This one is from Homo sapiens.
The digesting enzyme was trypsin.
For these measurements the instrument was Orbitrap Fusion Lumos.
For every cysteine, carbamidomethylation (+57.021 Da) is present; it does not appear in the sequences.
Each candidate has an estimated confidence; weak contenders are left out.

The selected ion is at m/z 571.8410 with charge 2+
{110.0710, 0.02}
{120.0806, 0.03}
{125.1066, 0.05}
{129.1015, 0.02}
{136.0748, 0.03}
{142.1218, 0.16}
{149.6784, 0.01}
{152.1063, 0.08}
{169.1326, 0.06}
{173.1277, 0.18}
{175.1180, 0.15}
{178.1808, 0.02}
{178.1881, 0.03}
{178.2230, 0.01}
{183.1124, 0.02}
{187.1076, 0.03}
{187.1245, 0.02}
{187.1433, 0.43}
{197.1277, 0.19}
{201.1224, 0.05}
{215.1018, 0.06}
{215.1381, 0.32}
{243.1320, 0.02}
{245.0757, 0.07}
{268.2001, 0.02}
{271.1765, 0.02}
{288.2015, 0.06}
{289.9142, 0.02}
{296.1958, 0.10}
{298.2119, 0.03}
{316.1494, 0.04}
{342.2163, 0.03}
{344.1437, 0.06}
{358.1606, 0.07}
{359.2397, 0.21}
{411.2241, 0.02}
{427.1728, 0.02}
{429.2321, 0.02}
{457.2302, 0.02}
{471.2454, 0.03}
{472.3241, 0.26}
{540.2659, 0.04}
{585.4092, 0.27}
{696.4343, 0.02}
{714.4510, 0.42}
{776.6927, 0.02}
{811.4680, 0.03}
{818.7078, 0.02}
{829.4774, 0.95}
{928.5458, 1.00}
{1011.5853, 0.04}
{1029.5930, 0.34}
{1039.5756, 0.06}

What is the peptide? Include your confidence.
LTVDELLAIR
How sure: 99%
Close rivals: -

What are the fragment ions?
175.1180: y1 +R, 288.2015: y2 +I, 359.2397: y3 +A, 472.3241: y4 +L, 585.4092: y5 +L, 714.4510: y6 +E, 829.4774: y7 +D, 928.5458: y8 +V, 1029.5930: y9 +T, 215.1381: b2 +LT, 429.2321: b4 +VD, 271.1765: y2-NH3, 342.2163: y3-NH3, 696.4343: y6-H2O, 811.4680: y7-H2O, 1011.5853: y9-H2O, 197.1277: b2-H2O, 296.1958: b3-H2O, 411.2241: b4-H2O, 540.2659: b5-H2O, 187.1433: a2, 173.1277: int(TV-CO), 183.1124: int(TV-H2O), 187.1076: int(VD-CO), 201.1224: int(TV), 215.1018: int(VD), 243.1320: int(EL), 245.0757: int(DE), 298.2119: int(LLA), 316.1494: int(TVD), 344.1437: int(VDE), 358.1606: int(DEL), 457.2302: int(VDEL), 471.2454: int(DELL)

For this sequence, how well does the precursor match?
We calculate m/z 571.8426, so the error is -2.8 ppm.

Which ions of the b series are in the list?
b2 and b4.